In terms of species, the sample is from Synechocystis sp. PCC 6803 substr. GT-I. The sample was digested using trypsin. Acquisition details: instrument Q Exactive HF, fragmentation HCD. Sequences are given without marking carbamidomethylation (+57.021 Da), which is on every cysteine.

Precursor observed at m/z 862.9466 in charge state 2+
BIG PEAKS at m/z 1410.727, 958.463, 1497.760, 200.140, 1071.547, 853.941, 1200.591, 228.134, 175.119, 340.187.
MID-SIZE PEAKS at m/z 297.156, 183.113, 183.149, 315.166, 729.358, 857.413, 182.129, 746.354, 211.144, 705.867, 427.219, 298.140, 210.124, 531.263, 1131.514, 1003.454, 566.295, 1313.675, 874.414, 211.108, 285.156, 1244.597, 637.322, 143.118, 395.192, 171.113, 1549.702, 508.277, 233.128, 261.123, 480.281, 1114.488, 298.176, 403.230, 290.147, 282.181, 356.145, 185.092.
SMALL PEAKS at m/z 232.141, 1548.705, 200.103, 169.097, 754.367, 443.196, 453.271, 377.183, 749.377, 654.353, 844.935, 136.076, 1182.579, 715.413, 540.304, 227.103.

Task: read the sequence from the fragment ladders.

The neutral mass is 1723.879 Da for the 2+ precursor at m/z 862.9466.

From a start of water plus a proton (19.018), the y ions read from the C-terminal end:
y1 175.119: +156.101 = R
y2 290.147: +115.028 = D
y3 403.230: +113.083 = L/I
y4 566.295: +163.065 = Y
y5 729.358: +163.063 = Y
y6 857.413: +128.055 = Q
y7 958.463: +101.050 = T
y8 1071.547: +113.084 = L/I
y9 1200.591: +129.044 = E
y10 1313.675: +113.084 = L/I
y11 1410.727: +97.052 = P
y12 1497.760: +87.033 = S
Taking the last y ion from MH+ leaves 227.13 = possibly A + R, or L/I + N, or Q + V

The b ladder begins at 1.007 (a proton) and is read from the N-terminus:
b2 228.134: +227.127 = possibly A + R, or L/I + N, or Q + V
b3 315.166: +87.032 = S
b? 654.353: +339.187 = an unread stretch

Combined: (227.127 Da)SPLELTQYYLDR. These steps give only the mass of each gap. L is written for L/I.

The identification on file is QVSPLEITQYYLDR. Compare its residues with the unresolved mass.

QV accounts for the 227.127 gap (calc. 227.127).
Whole peptide: calculated 1723.878 Da, measured 1723.879.

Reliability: secure
Peak annotations: 136.076 (Imm-Y), 175.119 (y1), 183.149 (internal PL-CO), 185.092 (internal SP), 200.140 (a2), 210.124 (b2-H2O), 211.108 (b2-NH3), 211.144 (internal PL), 228.134 (b2), 290.147 (y2), 297.156 (b3-H2O), 298.140 (b3-NH3), 298.176 (internal SPL), 315.166 (b3), 340.187 (internal PLE), 395.192 (b4-NH3), 403.230 (y3), 427.219 (internal SPLE), 453.271 (internal PLEI), 508.277 (b5-NH3), 566.295 (y4), 637.322 (b6-NH3), 654.353 (b6), 705.867 (y11++), 729.358 (y5), 749.377 (y12++), 853.941 (precursor-H2O++), 857.413 (y6), 958.463 (y7), 1071.547 (y8), 1182.579 (y9-H2O), 1200.591 (y9), 1313.675 (y10), 1410.727 (y11), 1497.760 (y12)
Likely co-fragmented peptide: GLDPEELTGMAQVLQEQSQGNQGR/3 at m/z 862.41, with 171.113 (b2), 232.141 (y2), 531.263 (y5), 746.354 (y7), 754.367 (b7), 874.414 (y8), 1003.454 (y9), 1131.514 (y10), 1244.597 (y11)